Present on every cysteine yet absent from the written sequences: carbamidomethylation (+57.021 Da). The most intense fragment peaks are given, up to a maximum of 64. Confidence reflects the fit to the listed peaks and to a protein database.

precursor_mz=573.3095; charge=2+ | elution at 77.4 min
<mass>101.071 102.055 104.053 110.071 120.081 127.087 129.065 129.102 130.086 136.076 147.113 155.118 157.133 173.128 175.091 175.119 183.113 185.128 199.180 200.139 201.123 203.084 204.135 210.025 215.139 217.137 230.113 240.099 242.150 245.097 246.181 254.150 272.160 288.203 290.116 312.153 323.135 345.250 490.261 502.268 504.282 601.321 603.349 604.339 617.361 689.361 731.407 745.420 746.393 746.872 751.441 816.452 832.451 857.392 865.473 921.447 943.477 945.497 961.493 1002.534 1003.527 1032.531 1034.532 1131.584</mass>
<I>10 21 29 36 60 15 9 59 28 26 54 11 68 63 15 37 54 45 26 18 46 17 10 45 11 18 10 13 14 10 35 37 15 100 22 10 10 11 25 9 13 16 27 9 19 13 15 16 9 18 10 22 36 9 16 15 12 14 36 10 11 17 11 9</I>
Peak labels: y1 +R = 175.119, y2 +L = 288.203, y4 +SD = 490.261, y5 +L = 603.349, y6 +Q = 731.407, y7 +T = 832.451, y8 +E = 961.493, b2 +AL = 185.128, y8-H2O = 943.477, a2 = 157.133, imm. Q = 101.071, imm. E = 102.055
Sequence: ALETQLSDLR, near certain, 99%
Modifications: none; Formula: C48H84N14O18; Calculated monoisotopic mass: 1144.6088 Da; Share of listed intensity explained: 28%; Backbone bonds with an ion: 7 of 9; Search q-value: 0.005; Protein: Microtubule-associated protein RP/EB family member 1 (DPMN_155014, A0A9D4J7I1); Observed mass: 1144.604 Da; Cleavage: one end was not made by the enzyme; Order not fixed by the main ion series: A1-L2, S7-D8

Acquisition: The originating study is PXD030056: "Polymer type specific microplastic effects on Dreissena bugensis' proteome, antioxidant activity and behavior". The sample is from Dreissena rostriformis bugensis. The sample: material: digestive gland. Digestion enzyme: trypsin. The spectra were recorded on Q Exactive HF-X.